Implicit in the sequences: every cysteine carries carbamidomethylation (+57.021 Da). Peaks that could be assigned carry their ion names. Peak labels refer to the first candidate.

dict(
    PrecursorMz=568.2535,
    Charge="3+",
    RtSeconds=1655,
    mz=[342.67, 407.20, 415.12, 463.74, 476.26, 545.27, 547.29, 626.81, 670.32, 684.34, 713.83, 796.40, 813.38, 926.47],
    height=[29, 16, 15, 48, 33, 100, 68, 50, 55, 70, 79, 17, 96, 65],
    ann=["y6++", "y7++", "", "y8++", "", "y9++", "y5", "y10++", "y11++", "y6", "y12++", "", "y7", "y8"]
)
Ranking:
#1 EM[+15.9949]SSYYLEHASVDR (prob. 99%)
Modified residues: oxidation on M2 | Molecular formula: C72H107N19O27S | Calculated mass: 1701.7305 Da | Mass error: +4.8 ppm | Backbone bonds with an ion: 8 of 13 | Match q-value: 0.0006 | Order not shown by the fragments: E1-M2, A10-R14

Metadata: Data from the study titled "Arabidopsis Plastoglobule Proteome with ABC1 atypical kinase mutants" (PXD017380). Species: Arabidopsis thaliana. Peptides were produced with trypsin as the protease. Instrument = Q Exactive.